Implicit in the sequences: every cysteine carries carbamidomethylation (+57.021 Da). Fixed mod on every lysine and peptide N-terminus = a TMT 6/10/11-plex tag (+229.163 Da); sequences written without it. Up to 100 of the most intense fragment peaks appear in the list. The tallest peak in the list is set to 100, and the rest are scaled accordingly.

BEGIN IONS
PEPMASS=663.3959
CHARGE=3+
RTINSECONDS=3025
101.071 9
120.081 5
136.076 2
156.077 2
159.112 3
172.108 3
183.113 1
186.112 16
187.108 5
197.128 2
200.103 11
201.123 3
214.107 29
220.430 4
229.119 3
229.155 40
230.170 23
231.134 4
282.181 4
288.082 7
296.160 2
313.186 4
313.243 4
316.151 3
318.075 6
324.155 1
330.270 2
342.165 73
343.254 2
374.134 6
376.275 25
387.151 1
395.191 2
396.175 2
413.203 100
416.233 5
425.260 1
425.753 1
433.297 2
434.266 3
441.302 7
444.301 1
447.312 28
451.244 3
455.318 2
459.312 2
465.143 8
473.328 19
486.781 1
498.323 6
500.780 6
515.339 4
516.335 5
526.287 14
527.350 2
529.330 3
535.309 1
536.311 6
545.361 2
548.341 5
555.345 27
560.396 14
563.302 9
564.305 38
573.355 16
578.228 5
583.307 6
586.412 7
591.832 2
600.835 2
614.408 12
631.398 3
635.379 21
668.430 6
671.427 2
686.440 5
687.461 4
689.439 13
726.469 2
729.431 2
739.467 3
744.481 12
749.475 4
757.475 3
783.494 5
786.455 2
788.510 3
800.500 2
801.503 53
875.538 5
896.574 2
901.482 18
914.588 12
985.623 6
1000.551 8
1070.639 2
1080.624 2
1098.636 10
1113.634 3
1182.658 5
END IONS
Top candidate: ITAVDGDVLSVELAK (99%)
Calculated monoisotopic mass: 1987.1607 Da | Mass error: +2.6 ppm | Explained intensity: 20% | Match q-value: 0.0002 | Protein: Sec translocon accessory complex subunit YajC (yajC, A0A6P1ZHS1) | Protein positions: 76-90 | Order taken from the database: none
Explained peaks: 230.170: cleaved tag, 343.254: b1, 376.275: y1, 444.301: b2, 447.312: y2, 515.339: b3, 560.396: y3, 586.412: a4, 614.408: b4, 671.427: y4-H2O, 689.439: y4, 729.431: b5, 786.455: b6, 788.510: y5, 875.538: y6, 901.482: b7, 1000.551: b8, 1113.634: b9, 1182.658: b10-H2O

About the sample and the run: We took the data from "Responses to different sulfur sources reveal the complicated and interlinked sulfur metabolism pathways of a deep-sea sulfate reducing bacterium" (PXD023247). The biological source of the sample is Oceanidesulfovibrio marinus. The sample: run type: fraction series; strain: CS1; material: cells. Digestion enzyme: trypsin. Which instrument and fragmentation? Q Exactive Plus and HCD.